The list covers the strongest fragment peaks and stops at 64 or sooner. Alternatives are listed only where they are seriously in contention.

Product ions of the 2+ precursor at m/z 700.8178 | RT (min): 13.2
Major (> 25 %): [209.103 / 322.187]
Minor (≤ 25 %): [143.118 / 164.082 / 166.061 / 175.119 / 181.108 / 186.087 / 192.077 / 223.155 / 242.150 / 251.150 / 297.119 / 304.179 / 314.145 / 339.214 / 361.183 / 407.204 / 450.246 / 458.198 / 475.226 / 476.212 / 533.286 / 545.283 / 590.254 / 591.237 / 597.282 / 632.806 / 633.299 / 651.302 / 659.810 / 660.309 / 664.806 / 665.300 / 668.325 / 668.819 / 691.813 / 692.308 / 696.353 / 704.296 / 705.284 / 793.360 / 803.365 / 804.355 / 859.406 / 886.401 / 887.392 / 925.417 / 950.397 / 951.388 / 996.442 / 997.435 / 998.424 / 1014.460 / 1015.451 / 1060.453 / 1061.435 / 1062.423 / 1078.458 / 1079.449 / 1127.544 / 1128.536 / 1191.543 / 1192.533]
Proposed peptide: AHIQM[Oxidation]VNDN[Deamidated]GER
ID confidence: 0.95
Modifications: oxidation on M5 and deamidation on N9 | Chemical formula: C55H89N19O22S | Precursor error: +4.3 ppm | Share of listed intensity explained: 66% | Cleavages seen: 10 of 11 | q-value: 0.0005 | Protein: 12S seed storage protein CRB (CRB, P15456) | Neutral mass: 1399.621 Da
Annotated peaks: 175.119 -> y1; 181.108 -> a2; 209.103 -> b2; 223.155 -> int. HI-CO; 242.150 -> int. IQ; 251.150 -> int. HI; 304.179 -> b3-H2O; 322.187 -> b3; 361.183 -> y3; 450.246 -> b4; 458.198 -> y4-H2O; 476.212 -> y4; 533.286 -> b5-CH4SO; 591.237 -> y5; 597.282 -> b5; 633.299 -> y11-CH4SO²⁺; 665.300 -> y11²⁺; 668.819 -> precursor-CH4SO²⁺; 691.813 -> precursor-H2O²⁺; 692.308 -> precursor-NH3²⁺; 696.353 -> b6; 705.284 -> y6; 793.360 -> b7-NH3; 804.355 -> y7; 887.392 -> y8-CH4SO; 925.417 -> b8; 951.388 -> y8; 1015.451 -> y9-CH4SO; 1061.435 -> y9-H2O; 1062.423 -> y9-NH3; 1079.449 -> y9; 1128.536 -> y10-CH4SO; 1192.533 -> y10

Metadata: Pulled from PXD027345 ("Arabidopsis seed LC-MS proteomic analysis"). The origin of the sample is Arabidopsis thaliana. The study follows total protein levels in Arabidopsis seeds at five physiological stages of germination: dry seed and 6, 26, 48 and 72 hours after imbibition, each in three biological replicates. The proteome was compared with total and polysome-associated mRNA from the same extracts to test whether changes in polysome association precede changes in protein abundance. Sample details: strain: Columbia-0; material: germinating seeds; genotype: wild type; extract: total protein, chloroform/methanol precipitation, tryptic digest. The proteins underwent trypsin digestion. Recorded with HCD fragmentation (instrument: Q Exactive HF).